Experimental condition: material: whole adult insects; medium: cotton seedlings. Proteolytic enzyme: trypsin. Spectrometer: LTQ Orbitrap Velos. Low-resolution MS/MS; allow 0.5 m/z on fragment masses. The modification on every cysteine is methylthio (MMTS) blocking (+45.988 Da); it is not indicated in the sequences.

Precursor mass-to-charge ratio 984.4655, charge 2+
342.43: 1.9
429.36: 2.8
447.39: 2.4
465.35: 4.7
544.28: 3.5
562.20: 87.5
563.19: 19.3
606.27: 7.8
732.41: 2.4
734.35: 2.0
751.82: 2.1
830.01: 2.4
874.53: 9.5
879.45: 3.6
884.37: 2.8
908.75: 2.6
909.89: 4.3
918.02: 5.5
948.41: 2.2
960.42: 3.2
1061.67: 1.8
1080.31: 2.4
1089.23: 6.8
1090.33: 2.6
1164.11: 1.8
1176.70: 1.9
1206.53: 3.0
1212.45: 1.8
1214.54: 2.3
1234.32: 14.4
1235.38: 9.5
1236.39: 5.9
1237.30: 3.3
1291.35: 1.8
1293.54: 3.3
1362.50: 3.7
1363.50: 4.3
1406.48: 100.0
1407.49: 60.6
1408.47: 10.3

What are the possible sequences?
SLEEFKPEEFGLPPFSD (99%)

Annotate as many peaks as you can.
465.35 = y4+, 562.20 = y5+, 732.41 = y7+, 879.45 = y8+, 1234.32 = y11+, 1362.50 = y12+, 884.37 = y15++, 606.27 = b5+, 734.35 = b6+, 960.42 = b8+, 1293.54 = b11+, 1406.48 = b12+, 874.53 = b15++, 544.28 = y5-H2O+, 563.19 = y5+ isotope, 1235.38 = y11+ isotope, 1407.49 = b12+ isotope

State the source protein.
Pseudouridine-5'-phosphatase (BEMITA_LOCUS11758, A0A9P0AJV4), residues 213 to 229.

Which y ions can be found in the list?
y4, y5, y7, y8, y11, y12 and y15.

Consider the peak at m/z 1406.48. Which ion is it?
mz=1406.48; ion=b12+; description=the first 12 residues (SLEEFKPEEFGL), charge 1+